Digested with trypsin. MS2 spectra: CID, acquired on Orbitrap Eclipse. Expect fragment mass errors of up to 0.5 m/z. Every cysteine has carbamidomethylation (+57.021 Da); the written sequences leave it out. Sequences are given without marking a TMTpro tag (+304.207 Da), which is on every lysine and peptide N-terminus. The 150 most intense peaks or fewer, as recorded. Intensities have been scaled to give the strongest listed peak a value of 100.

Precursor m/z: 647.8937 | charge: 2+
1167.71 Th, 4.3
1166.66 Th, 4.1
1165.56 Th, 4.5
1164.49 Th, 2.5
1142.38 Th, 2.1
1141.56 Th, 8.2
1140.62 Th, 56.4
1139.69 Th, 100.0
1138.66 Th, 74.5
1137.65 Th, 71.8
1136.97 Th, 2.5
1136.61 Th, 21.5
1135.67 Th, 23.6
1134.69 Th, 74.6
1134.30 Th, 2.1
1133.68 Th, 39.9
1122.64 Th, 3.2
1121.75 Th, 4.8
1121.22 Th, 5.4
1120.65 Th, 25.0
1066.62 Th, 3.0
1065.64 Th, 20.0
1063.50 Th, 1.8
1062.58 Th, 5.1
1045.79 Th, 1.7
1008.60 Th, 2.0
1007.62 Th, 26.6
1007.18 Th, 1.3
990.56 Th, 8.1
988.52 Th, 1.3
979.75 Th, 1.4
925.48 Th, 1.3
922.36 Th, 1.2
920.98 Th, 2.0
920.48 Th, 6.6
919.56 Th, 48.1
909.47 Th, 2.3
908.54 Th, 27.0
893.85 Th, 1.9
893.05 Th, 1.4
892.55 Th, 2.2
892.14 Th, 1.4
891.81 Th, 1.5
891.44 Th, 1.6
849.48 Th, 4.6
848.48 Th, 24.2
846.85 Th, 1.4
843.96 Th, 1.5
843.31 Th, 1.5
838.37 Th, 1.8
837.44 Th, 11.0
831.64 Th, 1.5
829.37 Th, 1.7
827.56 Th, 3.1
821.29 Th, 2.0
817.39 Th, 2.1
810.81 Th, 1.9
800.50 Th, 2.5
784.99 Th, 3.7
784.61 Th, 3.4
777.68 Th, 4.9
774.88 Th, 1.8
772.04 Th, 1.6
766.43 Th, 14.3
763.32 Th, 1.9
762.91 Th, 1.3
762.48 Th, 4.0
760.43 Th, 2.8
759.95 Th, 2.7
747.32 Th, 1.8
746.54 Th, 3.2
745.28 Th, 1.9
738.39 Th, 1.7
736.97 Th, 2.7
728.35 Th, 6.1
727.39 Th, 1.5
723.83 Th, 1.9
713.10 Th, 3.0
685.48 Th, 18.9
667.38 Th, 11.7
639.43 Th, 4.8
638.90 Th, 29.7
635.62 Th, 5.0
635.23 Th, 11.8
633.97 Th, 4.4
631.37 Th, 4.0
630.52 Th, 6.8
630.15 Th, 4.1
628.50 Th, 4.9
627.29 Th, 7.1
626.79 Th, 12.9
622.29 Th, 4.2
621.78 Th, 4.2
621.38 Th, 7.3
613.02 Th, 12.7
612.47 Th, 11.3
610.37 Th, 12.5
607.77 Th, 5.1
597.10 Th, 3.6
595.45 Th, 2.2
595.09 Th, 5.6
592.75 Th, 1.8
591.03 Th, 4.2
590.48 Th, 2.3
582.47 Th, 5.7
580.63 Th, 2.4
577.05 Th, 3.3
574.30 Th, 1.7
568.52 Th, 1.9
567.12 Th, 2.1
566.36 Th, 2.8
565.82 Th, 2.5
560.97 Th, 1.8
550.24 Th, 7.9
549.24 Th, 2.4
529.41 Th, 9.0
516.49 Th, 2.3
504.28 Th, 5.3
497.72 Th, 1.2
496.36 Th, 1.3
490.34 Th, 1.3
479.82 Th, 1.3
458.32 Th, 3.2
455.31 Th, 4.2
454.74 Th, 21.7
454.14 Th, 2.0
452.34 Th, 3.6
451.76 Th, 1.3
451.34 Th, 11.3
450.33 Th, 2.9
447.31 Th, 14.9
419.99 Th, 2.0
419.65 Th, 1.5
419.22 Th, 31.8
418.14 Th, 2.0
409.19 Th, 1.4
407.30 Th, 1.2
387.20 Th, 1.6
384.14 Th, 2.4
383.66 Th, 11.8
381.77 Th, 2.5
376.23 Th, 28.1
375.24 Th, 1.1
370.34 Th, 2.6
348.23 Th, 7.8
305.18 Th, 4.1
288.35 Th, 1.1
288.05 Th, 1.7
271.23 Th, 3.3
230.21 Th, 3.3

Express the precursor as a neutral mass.
Using (m/z − 1.00728) × 2, the mass is 1293.773 Da.

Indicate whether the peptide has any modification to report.
None to report.

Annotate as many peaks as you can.
458.32	y4
529.41	y5
685.48	y7
848.48	y8
919.56	y9
376.23	b1
447.31	b2
610.37	b3
667.38	b4
766.43	b5
837.44	b6
908.54	b7
1007.62	b8
1120.65	b9
271.23	y2-NH3
348.23	a1
419.22	a2
582.47	a3
638.90	precursor-H2O^2+
838.37	b6 isotope
849.48	y8 isotope
909.47	b7 isotope
920.48	y9 isotope
1008.60	b8 isotope

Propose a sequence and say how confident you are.
AAYGVAAVLR
Confidence: 0.99